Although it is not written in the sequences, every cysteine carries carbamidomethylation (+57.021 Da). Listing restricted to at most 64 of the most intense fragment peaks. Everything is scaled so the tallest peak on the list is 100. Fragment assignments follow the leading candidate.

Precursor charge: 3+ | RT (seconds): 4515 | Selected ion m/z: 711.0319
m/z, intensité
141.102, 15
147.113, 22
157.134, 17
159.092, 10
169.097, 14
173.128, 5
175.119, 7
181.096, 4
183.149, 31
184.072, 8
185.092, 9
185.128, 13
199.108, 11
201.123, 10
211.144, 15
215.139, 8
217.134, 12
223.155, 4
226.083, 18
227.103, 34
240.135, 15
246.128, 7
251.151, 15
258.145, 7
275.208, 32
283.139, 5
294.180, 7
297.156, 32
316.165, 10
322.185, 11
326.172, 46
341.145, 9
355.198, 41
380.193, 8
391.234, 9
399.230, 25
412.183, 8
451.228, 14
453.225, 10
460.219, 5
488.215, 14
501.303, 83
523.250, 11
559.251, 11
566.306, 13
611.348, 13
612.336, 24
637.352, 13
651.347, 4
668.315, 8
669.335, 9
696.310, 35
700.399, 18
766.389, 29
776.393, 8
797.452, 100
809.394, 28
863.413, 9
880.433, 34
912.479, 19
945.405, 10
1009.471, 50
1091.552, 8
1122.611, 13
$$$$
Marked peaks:
y1	147.11
y2	275.21
y4	501.30
y6	700.40
y7	797.45
y7(2+)	399.23
y8	912.48
y10	1122.61
b3	341.15
b4	488.22
b5	559.25
b6	696.31
b7	809.39
b8	880.43
b9	1009.47
y5-H2O	611.35
y5-NH3	612.34
b2-H2O	226.08
b8-NH3	863.41
a4	460.22
a6	668.32
int. PA-CO	141.10
int. LA-CO	157.13
int. PA	169.10
int. PL-CO	183.15
int. LA	185.13
int. EP-CO	199.11
int. PL	211.14
int. HL-CO	223.16
int. EP	227.10
int. EK-H2O	240.14
int. HL	251.15
int. EK	258.15
int. PAQ	297.16
int. PFA	316.17
int. AHL	322.19
int. PLD	326.17
int. PEK	355.20
int. DPAQ	412.18
int. HLAE	451.23
int. PFAH	453.23
int. PAQPE	523.25
int. PFAHL	566.31
int. PAQPEK	651.35
Peptide call: [Acetyl]-SNPFAHLAEPLDPAQPEKK
How sure: 99%
Mods: acetylation on the N-terminus
Elemental formula: C96H147N25O30
Organism: Equus caballus
Order not shown by the fragments: S1-P3, P10-L11, A14-Q15, P16-E17

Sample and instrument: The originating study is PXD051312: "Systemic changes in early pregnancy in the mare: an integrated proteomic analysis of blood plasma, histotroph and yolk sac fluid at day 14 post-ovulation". Organism of origin: Equus caballus. Protein digestion was performed with trypsin. Peptides were fragmented with HCD.